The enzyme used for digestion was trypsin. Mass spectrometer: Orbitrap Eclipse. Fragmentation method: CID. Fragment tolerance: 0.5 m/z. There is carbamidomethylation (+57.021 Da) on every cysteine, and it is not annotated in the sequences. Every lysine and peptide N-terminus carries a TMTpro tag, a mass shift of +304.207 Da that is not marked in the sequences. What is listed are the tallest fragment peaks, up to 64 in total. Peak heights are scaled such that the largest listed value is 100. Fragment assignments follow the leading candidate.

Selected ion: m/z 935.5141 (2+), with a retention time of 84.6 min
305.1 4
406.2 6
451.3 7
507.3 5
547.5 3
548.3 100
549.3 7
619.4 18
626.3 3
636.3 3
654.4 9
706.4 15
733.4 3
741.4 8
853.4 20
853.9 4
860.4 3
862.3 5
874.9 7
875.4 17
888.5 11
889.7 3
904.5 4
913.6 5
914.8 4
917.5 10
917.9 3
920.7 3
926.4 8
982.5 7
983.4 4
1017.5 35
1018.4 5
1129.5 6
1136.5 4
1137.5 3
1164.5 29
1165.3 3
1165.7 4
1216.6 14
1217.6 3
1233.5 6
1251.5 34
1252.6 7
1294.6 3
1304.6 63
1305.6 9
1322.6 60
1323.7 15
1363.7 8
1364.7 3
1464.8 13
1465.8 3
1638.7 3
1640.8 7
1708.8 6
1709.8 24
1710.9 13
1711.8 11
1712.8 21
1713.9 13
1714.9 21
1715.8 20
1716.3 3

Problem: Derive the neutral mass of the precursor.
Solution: The expression (m/z − 1.00728) × 2 evaluates to 1869.014 Da.

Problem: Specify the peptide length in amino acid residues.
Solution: Residues: 11.

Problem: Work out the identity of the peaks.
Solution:
y1 +K	451.3
y2 +P	548.3
y3 +A	619.4
y4 +S	706.4
y5 +F	853.4
y6 +E	982.5
y7 +F	1129.5
y8 +S	1216.6
y9 +F	1363.7
y10 +T	1464.8
b1 +T	406.2
b2 +T	507.3
b3 +F	654.4
b4 +S	741.4
b5 +F	888.5
b6 +E	1017.5
b7 +F	1164.5
b8 +S	1251.5
b9 +A	1322.6
b3-H2O	636.3
b8-H2O	1233.5
b9-H2O	1304.6
a3	626.3
a5	860.4
a7	1136.5
a9	1294.6
precursor-H2O 2+	926.4
y2 isotope	549.3
b5 isotope	889.7
y6 isotope	983.4
b6 isotope	1018.4
y8 isotope	1217.6
b8 isotope	1252.6
b9-H2O isotope	1305.6
b9 isotope	1323.7
y9 isotope	1364.7
y10 isotope	1465.8

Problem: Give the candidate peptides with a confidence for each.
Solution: TTFSFEFSAPK
Confidence: very high, 99%

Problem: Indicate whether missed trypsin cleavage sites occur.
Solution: Zero.

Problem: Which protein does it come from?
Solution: Methylenetetrahydrofolate reductase (KY5_2086c, A0A291Q6N7), residues 7 to 17.

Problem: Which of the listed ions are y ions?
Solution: y1, y2, y3, y4, y5, y6, y7, y8, y9 and y10.

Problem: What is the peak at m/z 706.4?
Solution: The peak at m/z 706.4 comes from y4, that is, the last 4 residues (SAPK), charge 1+.